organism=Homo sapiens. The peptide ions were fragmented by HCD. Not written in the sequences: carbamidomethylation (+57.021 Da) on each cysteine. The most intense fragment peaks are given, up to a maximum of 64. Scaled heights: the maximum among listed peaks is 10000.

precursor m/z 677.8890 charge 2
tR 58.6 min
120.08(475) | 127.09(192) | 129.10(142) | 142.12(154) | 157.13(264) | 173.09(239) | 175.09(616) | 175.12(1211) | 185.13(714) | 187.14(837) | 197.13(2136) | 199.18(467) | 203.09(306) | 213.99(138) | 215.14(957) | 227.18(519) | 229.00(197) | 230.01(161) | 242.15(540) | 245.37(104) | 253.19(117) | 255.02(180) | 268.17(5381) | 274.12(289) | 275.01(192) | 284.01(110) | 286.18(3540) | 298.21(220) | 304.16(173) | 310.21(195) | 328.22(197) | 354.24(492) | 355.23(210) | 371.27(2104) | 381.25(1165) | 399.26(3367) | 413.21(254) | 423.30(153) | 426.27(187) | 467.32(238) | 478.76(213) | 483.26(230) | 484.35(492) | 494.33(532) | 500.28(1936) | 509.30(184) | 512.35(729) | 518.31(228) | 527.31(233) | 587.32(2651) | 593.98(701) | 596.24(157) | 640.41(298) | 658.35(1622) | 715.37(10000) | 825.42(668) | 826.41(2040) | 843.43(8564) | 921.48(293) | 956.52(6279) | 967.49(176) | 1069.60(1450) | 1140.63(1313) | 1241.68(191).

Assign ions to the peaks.
157.13 (int(AL-CO)), 173.09 (int(TA)), 175.12 (y_1+), 185.13 (int(AL)), 187.14 (a_2+), 197.13 (b_2-H2O+), 199.18 (int(LL-CO)), 215.14 (b_2+), 227.18 (int(LL)), 242.15 (int(LQ)), 268.17 (b_3-H2O+), 286.18 (b_3+), 298.21 (int(ALL)), 304.16 (y_2+), 355.23 (int(LLQ)), 371.27 (a_4+), 381.25 (b_4-H2O+), 399.26 (b_4+), 413.21 (y_8-H2O++), 426.27 (int(ALLQ)), 478.76 (y_9++), 483.26 (y_4-NH3+), 484.35 (a_5+), 494.33 (b_5-H2O+), 500.28 (y_4+), 512.35 (b_5+), 587.32 (y_5+), 640.41 (b_6+), 658.35 (y_6+), 715.37 (y_7+), 825.42 (y_8-H2O+), 826.41 (y_8-NH3+), 843.43 (y_8+), 956.52 (y_9+), 1069.60 (y_10+), 1140.63 (y_11+), 1241.68 (y_12+)

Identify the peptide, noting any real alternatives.
LTALLQGASPVER
How sure: very high, 99%
Lower-ranked matches: none found

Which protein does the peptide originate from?
Engulfment and cell motility protein 3 (ELMO3, Q96BJ8), residues 235 to 247.